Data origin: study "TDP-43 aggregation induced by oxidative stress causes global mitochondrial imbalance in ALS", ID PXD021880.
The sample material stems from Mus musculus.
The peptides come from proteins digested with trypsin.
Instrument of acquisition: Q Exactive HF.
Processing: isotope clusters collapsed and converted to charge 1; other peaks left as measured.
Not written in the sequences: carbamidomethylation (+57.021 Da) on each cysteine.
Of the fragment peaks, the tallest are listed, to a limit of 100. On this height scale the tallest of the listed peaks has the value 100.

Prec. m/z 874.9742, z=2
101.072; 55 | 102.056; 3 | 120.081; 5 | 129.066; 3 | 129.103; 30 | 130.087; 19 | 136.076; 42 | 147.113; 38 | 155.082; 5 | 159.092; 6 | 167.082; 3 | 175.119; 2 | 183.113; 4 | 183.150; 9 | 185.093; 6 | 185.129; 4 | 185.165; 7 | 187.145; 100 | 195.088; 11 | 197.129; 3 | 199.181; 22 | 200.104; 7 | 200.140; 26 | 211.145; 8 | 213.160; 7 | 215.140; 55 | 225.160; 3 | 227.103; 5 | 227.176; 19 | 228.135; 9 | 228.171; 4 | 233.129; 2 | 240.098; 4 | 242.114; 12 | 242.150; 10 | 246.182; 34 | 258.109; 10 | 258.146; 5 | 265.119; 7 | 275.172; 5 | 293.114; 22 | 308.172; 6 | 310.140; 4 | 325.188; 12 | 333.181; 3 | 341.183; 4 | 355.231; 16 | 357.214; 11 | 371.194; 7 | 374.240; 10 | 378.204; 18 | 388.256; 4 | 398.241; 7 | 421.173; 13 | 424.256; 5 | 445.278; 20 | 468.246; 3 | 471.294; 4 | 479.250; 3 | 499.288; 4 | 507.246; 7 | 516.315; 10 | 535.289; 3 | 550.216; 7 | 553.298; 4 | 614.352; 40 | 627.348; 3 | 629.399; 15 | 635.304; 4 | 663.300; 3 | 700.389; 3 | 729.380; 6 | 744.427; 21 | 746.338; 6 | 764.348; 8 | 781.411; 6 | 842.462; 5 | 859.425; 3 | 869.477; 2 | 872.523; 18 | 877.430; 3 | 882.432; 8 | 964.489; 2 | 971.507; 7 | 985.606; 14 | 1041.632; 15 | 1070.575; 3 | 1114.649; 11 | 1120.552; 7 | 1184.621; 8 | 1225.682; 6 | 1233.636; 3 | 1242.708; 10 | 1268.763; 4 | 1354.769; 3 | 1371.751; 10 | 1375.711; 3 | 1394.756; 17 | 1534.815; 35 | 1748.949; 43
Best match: TIYEQELKDLAAQVK
Confidence in the match: secure
Alternatives: nothing close
Explained intensity: 68% | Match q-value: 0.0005 | Measured neutral mass: 1747.934 Da | Residues whose order the peaks leave open: T1-I2
Annotated peaks:
187.145 a2
215.140 b2
101.072 imm. Q
1748.949 prec
136.076 imm. Y
147.113 y1
1534.815 y13
246.182 y2
129.103 y1-H2O
200.140 int(QV-CO)
293.114 int(YE)
744.427 y7
445.278 y4
130.087 y1-NH3
378.204 b3
872.523 y8
629.399 y6
985.606 y9
421.173 int(YEQ)
1114.649 y10
357.214 y3-NH3
516.315 y5
258.109 int(EQ)
1242.708 y11
1371.751 y12
374.240 y3
228.135 int(QV)
764.348 b6
1120.552 b9
265.119 int(YE-CO)
507.246 b4
200.104 int(AQ)
371.194 int(QEL)
550.216 int(YEQE)
1225.682 y11-NH3
746.338 b6-H2O
635.304 b5
499.288 y5-NH3
228.171 y2-H2O
185.129 int(LA)
240.098 int(EQ-H2O)
1375.711 b12
859.425 b7-H2O
1233.636 b10
102.056 imm. E
479.250 a4
197.129 b2-H2O
877.430 b7